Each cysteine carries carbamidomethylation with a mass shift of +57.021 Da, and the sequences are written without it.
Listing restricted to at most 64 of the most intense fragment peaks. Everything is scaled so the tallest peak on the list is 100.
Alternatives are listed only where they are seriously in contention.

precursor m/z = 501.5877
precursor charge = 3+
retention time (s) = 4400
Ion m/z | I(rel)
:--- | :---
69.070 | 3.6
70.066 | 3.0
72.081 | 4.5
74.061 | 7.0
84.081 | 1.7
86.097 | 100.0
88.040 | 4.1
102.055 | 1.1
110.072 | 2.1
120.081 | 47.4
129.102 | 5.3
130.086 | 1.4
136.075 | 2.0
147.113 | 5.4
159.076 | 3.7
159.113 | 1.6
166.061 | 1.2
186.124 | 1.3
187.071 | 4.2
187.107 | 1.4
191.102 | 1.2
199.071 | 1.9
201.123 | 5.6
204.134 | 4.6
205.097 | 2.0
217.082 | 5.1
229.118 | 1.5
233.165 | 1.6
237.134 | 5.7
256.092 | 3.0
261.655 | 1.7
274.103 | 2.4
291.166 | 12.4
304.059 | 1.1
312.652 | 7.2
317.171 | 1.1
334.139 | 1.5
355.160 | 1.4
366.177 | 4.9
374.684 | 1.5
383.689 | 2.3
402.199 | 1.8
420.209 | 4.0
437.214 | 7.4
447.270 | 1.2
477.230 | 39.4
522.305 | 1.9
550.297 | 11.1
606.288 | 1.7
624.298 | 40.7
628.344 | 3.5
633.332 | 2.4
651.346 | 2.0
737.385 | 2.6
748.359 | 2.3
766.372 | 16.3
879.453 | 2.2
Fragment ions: immonium V at 72.08, y_1++ at 74.06, immonium K-NH3 at 84.08, immonium L/I at 86.10, immonium D at 88.04, immonium E at 102.06, immonium H at 110.07, immonium F at 120.08, y_1-H2O at 129.10, y_1-NH3 at 130.09, y_1 at 147.11, internal GE-CO at 159.08, y_2-H2O at 186.12, internal GE at 187.07, y_2-NH3 at 187.11, internal TD-H2O at 199.07, internal DI-CO at 201.12, y_2 at 204.13, internal FG at 205.10, internal TD at 217.08, internal DI at 229.12, b_2 at 237.13, internal GES-H2O at 256.09, internal GES at 274.10, y_3 at 291.17, y_6++ at 312.65, b_6-H2O++ at 317.17, internal FGE at 334.14, b_3 at 366.18, b_7-H2O++ at 374.68, b_7++ at 383.69, y_4-H2O at 402.20, y_4 at 420.21, b_4 at 437.21, y_5 at 477.23, a_5 at 522.31, b_5 at 550.30, y_6-H2O at 606.29, y_6 at 624.30, b_6-H2O at 633.33, b_6 at 651.35, y_7 at 737.39, b_7-H2O at 748.36, b_7 at 766.37, b_8 at 879.45
Potential peptides:
* VHEALTDIFGESGK 99%
Molecular formula: C66H103N17O23
Calculated monoisotopic mass: 1501.7413 Da
Explained intensity: 94%
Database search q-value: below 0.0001
Residues the ladder does not order: V1-H2

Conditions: Sample: Cryptococcus neoformans VNI. Digestion of the proteins employed trypsin. Spectra from Q Exactive HF.